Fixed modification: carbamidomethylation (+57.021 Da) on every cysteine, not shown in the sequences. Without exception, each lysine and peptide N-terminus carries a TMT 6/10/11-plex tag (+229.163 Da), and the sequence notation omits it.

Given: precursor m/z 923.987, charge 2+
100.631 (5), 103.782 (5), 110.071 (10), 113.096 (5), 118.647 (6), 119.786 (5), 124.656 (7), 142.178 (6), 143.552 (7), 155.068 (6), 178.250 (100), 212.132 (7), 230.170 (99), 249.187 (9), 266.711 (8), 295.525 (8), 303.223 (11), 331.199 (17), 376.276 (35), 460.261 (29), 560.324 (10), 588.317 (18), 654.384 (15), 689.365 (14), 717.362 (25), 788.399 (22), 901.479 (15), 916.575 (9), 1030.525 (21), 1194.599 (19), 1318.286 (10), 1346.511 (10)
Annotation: y1 +K = 376.276, y3 +FM = 654.384, b2 +TE = 460.261, b3 +Q = 588.317, b4 +E = 717.362, b5 +A = 788.399, b6 +L = 901.479, b7 +E = 1030.525, a1 = 303.223, a3 = 560.324, a4 = 689.365, cleaved tag = 230.170
What it could be:
#1 TEQEALEYFMK [0.99]
Modified residues: only the fixed ones
Elemental formula: C78[13C]8H133N15[15N]2O25S
Theoretical neutral mass: 1845.9588 Da
Intensity explained: 55%
Bonds covered: 8 of 10
Residues whose order the peaks leave open: T1-E2, F9-M10

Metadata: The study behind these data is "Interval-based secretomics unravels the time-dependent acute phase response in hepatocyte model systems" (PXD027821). The analysed material came from Homo sapiens. Sample details: material: secretome (cell culture supernatant). Digestion was done with trypsin. Measurements were performed with Q Exactive as the instrument.